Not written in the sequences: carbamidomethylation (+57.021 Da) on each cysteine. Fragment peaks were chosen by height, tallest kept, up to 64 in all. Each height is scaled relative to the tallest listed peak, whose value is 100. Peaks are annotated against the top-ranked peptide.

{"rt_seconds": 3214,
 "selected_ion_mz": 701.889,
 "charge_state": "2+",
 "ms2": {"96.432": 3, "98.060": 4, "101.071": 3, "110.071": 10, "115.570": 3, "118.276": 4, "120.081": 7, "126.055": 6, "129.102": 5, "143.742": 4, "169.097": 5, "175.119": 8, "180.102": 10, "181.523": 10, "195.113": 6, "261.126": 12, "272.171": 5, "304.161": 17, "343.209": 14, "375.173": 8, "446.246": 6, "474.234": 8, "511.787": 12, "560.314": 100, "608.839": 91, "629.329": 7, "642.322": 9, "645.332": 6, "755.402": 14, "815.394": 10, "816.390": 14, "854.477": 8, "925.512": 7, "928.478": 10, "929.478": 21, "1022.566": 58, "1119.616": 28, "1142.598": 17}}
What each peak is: y1 = 175.12; y2 = 272.17; y3 = 343.21; y6 = 642.32; y7 = 755.40; y8 = 854.48; y9 = 925.51; y10 = 1022.57; y10^2 = 511.79; y11 = 1119.62; y11^2 = 560.31; y12^2 = 608.84; b2-18 = 169.10; internal-PP = 195.11
Peptide: VSPPPAVLSPDAPR
Probability correct: 0.99
Alternatives: none found
Modified residues: none
Elemental formula: C63H103N17O19
Calculated monoisotopic mass: 1401.7616 Da
Bond coverage: 10 of 13
Protein: Uncharacterized protein (TGME49_234250, S8ETW5)
Neutral mass: 1401.763 Da
Residues whose order the peaks leave open: V1-S2, S9-D11

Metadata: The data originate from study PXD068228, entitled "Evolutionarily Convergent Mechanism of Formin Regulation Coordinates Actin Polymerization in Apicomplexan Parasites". organism=Toxoplasma gondii ME49. Digestion was done with trypsin. MS/MS acquired on Orbitrap Eclipse.